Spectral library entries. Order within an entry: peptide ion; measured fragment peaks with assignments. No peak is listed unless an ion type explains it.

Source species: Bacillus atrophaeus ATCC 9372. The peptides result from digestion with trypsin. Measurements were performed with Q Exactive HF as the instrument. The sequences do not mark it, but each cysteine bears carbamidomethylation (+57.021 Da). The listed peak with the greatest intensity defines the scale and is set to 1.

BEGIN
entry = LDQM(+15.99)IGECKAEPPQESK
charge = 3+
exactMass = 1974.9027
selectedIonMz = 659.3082
m/z (Th)	relative abundance	Annotation
147.113	0.090	y_1
201.123	0.138	a_2
229.118	0.133	b_2
234.145	0.117	y_2
289.133	0.110	int(CK)
452.215	0.094	int(EPPQ)
504.210	0.191	b_4
588.292	0.160	y_5
667.337	0.098	y_6-H2O
680.311	0.170	y_12²⁺
685.351	1.000	y_6
736.852	0.084	y_13²⁺
810.372	0.101	y_14²⁺
810.875	0.118	y_14²⁺ isotope
814.391	0.112	y_7
885.431	0.155	y_8
931.927	0.087	y_16²⁺
1173.558	0.121	y_10
END
Conf.: 99%

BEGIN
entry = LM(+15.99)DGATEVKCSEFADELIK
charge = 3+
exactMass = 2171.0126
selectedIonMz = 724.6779
m/z (Th)	relative abundance	Annotation
187.145	0.436	y_3²⁺
261.126	0.360	b_2
502.323	0.351	y_4
688.388	0.382	y_6
835.444	0.616	y_7
898.939	0.545	y_16²⁺
956.441	1.000	y_17²⁺
1051.517	0.784	y_9
1194.552	0.431	y_10-NH3
1211.565	0.699	y_10
1339.652	0.690	y_11
END
Conf.: 99%

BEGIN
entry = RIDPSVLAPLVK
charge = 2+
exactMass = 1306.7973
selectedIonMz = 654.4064
m/z (Th)	relative abundance	Annotation
129.102	0.533	y_1-H2O
130.086	0.315	y_1-NH3
147.112	0.601	y_1
169.096	0.047	int(AP)
183.149	0.153	int(PL-CO)
185.128	0.041	int(LA)
211.143	0.262	int(PL)
228.171	0.038	y_2-H2O
246.181	0.371	y_2
282.181	0.057	int(LAP)
310.212	0.154	int(PLV)
334.690	0.041	b_6²⁺
385.218	1.000	b_3
391.230	0.246	b_7²⁺
426.749	0.250	b_8²⁺
456.318	0.534	y_4
475.277	0.227	b_9²⁺
527.352	0.053	y_5
645.900	0.050	prec-NH3²⁺
668.374	0.187	b_6
781.455	0.206	b_7
824.494	0.161	a_8
852.498	0.910	b_8
923.586	0.342	y_9
1034.638	0.089	a_10
1035.641	0.092	a_10 isotope
1062.630	0.338	b_10
1133.701	0.148	y_11-H2O
1161.704	0.218	b_11
END
Conf.: 99%